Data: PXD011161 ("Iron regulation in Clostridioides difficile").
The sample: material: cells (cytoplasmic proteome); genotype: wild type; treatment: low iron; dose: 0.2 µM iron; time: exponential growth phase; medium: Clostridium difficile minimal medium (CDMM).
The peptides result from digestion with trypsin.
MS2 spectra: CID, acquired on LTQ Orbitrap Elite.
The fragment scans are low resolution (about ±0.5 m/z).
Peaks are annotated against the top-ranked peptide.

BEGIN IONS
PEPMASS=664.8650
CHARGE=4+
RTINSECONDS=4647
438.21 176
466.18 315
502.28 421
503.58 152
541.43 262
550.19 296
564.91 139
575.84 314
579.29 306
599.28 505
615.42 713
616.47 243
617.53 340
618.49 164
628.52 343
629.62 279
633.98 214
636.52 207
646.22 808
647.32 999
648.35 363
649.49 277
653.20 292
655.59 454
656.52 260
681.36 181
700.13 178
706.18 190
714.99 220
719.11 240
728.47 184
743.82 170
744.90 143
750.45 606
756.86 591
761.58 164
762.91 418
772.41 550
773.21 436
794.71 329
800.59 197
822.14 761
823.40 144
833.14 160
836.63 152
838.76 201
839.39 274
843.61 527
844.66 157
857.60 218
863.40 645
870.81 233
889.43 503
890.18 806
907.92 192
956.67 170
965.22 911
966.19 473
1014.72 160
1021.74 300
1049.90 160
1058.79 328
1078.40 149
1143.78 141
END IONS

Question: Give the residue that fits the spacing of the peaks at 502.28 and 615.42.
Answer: A difference of 113.14 is observed; it matches leucine or isoleucine (L/I), residue mass 113.08.

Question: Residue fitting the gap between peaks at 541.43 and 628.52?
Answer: The match is serine (S): gap 87.09, residue mass 87.03.

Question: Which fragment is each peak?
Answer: {"b20++": 965.22, "y15++": 822.14, "y5": 615.42, "y14++": 772.41, "y7": 843.61, "b14-H2O++": 655.59, "y4": 502.28, "y22+++": 762.91, "b7": 628.52, "y20++": 1058.79, "b21++": 1021.74, "b6": 541.43, "y5 iso1": 616.47, "y13++": 714.99, "y16++": 857.60, "y17++ or b19++": 907.92, "y13-H2O++ or y20+++": 706.18, "y6": 728.47, "b15++": 700.13, "y7 iso1": 844.66, "b22++": 1078.40, "y22++": 1143.78}

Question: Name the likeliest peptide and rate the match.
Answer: AADIGISVDTAVDVAKESADIILLEK
Confidence in the match: very high